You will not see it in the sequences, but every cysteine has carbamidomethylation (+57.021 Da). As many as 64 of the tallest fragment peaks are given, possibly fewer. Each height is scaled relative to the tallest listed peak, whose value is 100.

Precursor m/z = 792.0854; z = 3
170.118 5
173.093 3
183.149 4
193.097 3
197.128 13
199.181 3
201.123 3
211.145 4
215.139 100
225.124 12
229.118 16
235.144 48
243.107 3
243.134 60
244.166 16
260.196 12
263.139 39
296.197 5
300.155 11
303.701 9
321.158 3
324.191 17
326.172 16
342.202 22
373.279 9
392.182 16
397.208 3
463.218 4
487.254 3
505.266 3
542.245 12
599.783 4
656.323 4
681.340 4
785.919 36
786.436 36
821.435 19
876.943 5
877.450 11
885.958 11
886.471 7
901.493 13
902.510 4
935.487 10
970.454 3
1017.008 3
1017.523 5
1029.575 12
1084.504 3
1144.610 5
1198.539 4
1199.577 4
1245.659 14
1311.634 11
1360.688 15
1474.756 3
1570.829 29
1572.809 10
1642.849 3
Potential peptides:
* EIVYVEAPLDTDKDGQLDLIK (confidence 99%)
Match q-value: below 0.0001 | Observed mass: 2373.234 Da
Assigned peaks:
260.196 y2
373.279 y3
901.493 y8
1029.575 y9
1144.610 y10
1245.659 y11
1360.688 y12
1570.829 y14
785.919 y14 2+
821.435 y15 2+
885.958 y16 2+
935.487 y17 2+
1017.008 y18 2+
243.134 b2
342.202 b3
505.266 b4
876.943 y16-H2O 2+
877.450 y16-NH3 2+
225.124 b2-H2O
324.191 b3-H2O
487.254 b4-H2O
215.139 a2
183.149 int(PL-CO)
201.123 int(VE-CO)
211.145 int(PL)
229.118 int(VE)
235.144 int(VY-CO)
263.139 int(VY)
300.155 int(VEA)
326.172 int(PLD)
392.182 int(YVE)
397.208 int(VEAP)
463.218 int(YVEA)
542.245 int(PLDTD)

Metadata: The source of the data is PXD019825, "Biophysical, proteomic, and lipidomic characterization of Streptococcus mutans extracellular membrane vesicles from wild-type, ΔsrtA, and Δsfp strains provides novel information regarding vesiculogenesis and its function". The sample derives from Streptococcus mutans serotype C. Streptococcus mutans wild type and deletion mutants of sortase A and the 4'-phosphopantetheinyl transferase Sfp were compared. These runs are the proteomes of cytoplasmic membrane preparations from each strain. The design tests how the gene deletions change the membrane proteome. Recorded for this sample: material: cytoplasmic membrane; medium: Terleckyj defined medium; genotype: sfp deletion. Proteins were cut into peptides with trypsin. The instrument in this experiment was Q Exactive HF.